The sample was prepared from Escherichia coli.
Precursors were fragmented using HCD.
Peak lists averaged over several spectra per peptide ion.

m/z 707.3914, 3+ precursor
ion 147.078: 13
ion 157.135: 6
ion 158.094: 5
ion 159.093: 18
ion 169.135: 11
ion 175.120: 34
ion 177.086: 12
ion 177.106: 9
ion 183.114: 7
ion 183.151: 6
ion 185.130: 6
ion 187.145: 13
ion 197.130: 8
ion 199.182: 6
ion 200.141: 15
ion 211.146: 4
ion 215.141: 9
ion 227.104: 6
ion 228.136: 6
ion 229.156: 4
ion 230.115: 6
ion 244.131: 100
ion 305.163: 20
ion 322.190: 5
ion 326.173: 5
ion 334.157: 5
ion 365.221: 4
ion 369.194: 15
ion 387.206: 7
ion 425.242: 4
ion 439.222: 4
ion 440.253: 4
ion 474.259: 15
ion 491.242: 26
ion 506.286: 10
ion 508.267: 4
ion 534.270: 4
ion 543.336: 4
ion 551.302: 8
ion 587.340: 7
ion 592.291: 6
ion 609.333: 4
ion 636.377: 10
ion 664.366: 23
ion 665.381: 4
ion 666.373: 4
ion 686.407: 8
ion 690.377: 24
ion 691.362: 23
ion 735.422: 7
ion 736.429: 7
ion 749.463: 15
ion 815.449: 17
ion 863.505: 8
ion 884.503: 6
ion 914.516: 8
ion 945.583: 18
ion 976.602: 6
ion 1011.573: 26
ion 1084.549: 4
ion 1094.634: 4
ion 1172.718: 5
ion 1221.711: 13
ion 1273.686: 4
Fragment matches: 175.120 (y1); 322.190 (y2); 551.302 (y5); 735.422 (y7); 185.130 (b2); 158.094 (y1-NH3); 305.163 (y2-NH3); 534.270 (y5-NH3); 157.135 (a2)
What it could be:
  ALLSDTDKSILDIALTAGFR (prob. 90%)
Elemental formula: C94H158N24O31 | Bond coverage: 5 of 19